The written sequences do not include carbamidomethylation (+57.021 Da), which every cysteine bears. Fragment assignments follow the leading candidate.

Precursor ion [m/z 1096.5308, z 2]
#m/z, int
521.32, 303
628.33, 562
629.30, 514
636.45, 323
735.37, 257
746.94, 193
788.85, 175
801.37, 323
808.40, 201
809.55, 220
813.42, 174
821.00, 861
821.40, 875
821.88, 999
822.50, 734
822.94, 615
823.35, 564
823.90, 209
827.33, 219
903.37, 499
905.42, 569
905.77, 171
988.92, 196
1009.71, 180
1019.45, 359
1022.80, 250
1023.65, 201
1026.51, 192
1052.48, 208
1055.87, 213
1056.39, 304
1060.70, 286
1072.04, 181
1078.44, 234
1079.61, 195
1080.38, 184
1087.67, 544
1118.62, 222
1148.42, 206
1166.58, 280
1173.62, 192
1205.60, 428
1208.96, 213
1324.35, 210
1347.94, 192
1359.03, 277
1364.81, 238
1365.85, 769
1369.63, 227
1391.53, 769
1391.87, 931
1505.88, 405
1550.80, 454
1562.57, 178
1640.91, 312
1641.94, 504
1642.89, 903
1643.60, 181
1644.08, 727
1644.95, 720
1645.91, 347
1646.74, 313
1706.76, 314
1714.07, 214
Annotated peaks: 521.32 [y4] | 636.45 [y5 +D] | 735.37 [y6 +V] | 905.42 [y8 +GL] | 1019.45 [y9 +N] | 1166.58 [y10 +F] | 1391.87 [y12 +PQ] | 1505.88 [y13 +N] | 1562.57 [y14 +G] | 1706.76 [y16 +GS] | 903.37 [y17 2+ +V] | 801.37 [b9] | 1026.51 [b11 +PQ] | 1173.62 [b12 +F] | 1087.67 [precursor-H2O 2+]
Rank 1: LASDVGSGNPQFNGLVDCLTK, confident
Calculated monoisotopic mass: 2191.0579 Da
Mass error: -5.0 ppm
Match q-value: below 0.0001
Residues the ladder does not order: L1-D4, G6-S7, P10-Q11, G14-L15, C18-K21

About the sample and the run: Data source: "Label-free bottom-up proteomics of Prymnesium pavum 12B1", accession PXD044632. The sample was obtained from Prymnesium parvum. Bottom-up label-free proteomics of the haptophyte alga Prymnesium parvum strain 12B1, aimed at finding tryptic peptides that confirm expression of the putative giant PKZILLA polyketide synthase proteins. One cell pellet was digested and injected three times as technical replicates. Protein cleavage by trypsin. The mass spectrometer used was Orbitrap Fusion, with CID as the fragmentation method. Fragment tolerance: 0.5 m/z.